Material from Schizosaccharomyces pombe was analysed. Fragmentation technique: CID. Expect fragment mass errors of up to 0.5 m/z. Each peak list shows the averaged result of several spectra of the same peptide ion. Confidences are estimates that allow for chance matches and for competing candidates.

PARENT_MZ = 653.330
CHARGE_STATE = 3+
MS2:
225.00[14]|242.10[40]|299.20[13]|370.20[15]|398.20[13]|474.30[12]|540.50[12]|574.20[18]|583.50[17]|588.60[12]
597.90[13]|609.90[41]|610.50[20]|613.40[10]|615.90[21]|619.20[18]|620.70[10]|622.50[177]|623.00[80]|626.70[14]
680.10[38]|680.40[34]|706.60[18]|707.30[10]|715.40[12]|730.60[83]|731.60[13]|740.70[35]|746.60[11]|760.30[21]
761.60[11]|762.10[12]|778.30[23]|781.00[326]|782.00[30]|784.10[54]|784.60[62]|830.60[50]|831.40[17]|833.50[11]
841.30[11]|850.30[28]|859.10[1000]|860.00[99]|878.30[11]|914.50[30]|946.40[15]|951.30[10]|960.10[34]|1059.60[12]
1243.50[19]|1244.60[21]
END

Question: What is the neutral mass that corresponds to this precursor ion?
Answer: 1956.968 Da, found by subtracting 1.00728 from the m/z and multiplying the difference by 3.

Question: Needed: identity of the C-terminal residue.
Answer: Arginine, R.

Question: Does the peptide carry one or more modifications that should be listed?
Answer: No reportable modification.

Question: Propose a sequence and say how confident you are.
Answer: LQGVTTDPSLWGHEYVR - 0.99

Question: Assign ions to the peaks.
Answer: 760.30 is y6 | 622.50 is y10^2+ | 680.10 is y11^2+ | 730.60 is y12^2+ | 781.00 is y13^2+ | 830.60 is y14^2+ | 859.10 is y15^2+ | 615.90 is y16^3+ | 242.10 is b2

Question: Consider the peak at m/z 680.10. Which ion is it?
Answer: mz=680.10; ion=y11^2+; description=the last 11 residues (DPSLWGHEYVR), charge 2+

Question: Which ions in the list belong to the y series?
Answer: y6, y10, y11, y12, y13, y14, y15 and y16.

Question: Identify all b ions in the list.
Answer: b2.